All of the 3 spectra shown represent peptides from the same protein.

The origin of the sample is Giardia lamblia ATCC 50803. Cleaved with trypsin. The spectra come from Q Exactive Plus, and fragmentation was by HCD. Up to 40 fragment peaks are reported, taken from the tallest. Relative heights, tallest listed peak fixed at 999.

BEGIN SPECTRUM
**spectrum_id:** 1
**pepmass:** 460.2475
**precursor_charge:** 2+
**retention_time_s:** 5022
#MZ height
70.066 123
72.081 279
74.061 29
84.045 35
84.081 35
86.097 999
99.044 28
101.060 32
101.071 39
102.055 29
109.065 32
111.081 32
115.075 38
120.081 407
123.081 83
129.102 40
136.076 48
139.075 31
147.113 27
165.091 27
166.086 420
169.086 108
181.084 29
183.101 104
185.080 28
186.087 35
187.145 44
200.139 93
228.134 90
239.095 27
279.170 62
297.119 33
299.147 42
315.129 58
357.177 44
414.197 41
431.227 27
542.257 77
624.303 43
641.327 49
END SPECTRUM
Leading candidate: NLEGQVLF - very strong, 99%
Ions assigned:
| m/z | ion |
|---|---|
| 72.081 | imm(V) |
| 84.045 | imm(E-H2O) |
| 86.097 | imm(L/I) |
| 101.071 | imm(Q) |
| 102.055 | imm(E) |
| 120.081 | imm(F) |
| 166.086 | y1 |
| 186.087 | int(GQ) |
| 200.139 | a2 |
| 228.134 | b2 |
| 279.170 | y2 |
| 297.119 | int(EGQ-H2O) |
| 315.129 | int(EGQ) |
| 357.177 | b3 |
| 414.197 | b4 |
| 542.257 | b5 |
| 624.303 | b6-NH3 |
| 641.327 | b6 |

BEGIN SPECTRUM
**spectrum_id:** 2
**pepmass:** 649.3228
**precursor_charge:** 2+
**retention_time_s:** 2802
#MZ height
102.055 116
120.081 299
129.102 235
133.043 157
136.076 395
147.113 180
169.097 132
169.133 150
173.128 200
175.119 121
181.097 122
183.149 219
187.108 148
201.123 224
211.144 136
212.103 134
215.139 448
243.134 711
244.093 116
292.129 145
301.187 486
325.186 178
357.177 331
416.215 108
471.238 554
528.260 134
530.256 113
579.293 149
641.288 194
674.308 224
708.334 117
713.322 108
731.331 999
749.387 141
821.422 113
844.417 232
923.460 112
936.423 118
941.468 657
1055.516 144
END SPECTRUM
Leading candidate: LENPLGGSGGN[Deamidated]GPK - very strong, 99%
Ions assigned:
| m/z | ion |
|---|---|
| 102.055 | imm(E) |
| 129.102 | y1-H2O |
| 147.113 | y1 |
| 183.149 | int(PL-CO) |
| 211.144 | int(PL) |
| 212.103 | int(NP) |
| 215.139 | a2 |
| 243.134 | b2 |
| 244.093 | int(EN) |
| 301.187 | y3 |
| 325.186 | int(NPL) |
| 357.177 | b3 |
| 416.215 | y4 |
| 471.238 | y11^2+ |
| 528.260 | y12^2+ |
| 530.256 | y6 |
| 674.308 | y8 |
| 713.322 | y9-H2O |
| 731.331 | y9 |
| 844.417 | y10 |
| 923.460 | y11-H2O |
| 941.468 | y11 |
| 1055.516 | y12 |

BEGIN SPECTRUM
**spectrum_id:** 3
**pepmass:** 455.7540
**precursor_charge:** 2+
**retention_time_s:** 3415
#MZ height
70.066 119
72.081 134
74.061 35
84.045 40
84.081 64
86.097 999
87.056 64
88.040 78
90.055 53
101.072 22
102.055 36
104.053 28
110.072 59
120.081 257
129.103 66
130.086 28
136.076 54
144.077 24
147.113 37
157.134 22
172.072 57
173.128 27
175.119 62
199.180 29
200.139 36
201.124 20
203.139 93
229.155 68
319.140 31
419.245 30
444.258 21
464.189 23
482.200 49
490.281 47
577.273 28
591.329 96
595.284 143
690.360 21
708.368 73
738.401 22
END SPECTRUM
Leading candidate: DGHTALILA - very strong, 98%
Ions assigned:
| m/z | ion |
|---|---|
| 74.061 | imm(T) |
| 86.097 | imm(L/I) |
| 88.040 | a1 |
| 90.055 | y1 |
| 110.072 | imm(H) |
| 203.139 | y2 |
| 464.189 | b5-H2O |
| 482.200 | b5 |
| 577.273 | b6-H2O |
| 595.284 | b6 |
| 690.360 | b7-H2O |
| 708.368 | b7 |

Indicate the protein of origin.
Ankyrin repeat protein 1 (GL50803_0014859, A8B5K6, Giardia intestinalis).

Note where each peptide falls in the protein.
DGHTALILA (67-75), NLEGQVLF (552-559), LENPLGGSGGNGPK (580-593).

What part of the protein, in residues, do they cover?
3% (31 of 925 residues).